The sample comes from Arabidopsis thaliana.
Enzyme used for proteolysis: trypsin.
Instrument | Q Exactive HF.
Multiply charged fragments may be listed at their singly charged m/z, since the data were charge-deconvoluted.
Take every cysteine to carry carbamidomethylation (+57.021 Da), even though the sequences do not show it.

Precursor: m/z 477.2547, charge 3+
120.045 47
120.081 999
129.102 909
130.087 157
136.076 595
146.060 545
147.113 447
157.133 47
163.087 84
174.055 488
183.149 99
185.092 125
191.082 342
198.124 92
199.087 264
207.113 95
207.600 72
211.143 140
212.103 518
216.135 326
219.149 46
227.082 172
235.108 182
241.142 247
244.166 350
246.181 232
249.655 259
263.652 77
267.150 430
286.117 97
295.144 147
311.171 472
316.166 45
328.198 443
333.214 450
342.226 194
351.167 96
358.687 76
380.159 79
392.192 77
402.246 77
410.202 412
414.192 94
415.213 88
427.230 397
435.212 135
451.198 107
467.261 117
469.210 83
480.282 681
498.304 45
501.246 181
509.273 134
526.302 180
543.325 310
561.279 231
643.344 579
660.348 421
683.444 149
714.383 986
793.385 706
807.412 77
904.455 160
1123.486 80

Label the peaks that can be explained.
[(147.113, "y1"), (246.181, "y2"), (333.214, "y3"), (480.282, "y4"), (643.344, "y5"), (714.383, "y6"), (904.455, "y7"), (216.135, "b2"), (427.230, "b4"), (526.302, "b5"), (263.652, "b5(2+)"), (358.687, "b6(2+)"), (129.102, "y1-H2O"), (130.087, "y1-NH3"), (198.124, "b2-H2O"), (410.202, "b4-NH3"), (509.273, "b5-NH3"), (498.304, "a5"), (207.113, "int. AY-CO"), (212.103, "int. PN"), (235.108, "int. AY"), (311.171, "int. PNV"), (469.210, "int. AYFS"), (501.246, "int. PNVW(kyn)"), (120.081, "Imm-F"), (136.076, "Imm-Y")]

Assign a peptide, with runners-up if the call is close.
SKPNVW(kyn)AYFSVK (prob. 0.90)

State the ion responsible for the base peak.
m/z 120.081 is assigned as Imm-F, that is, the immonium ion of phenylalanine.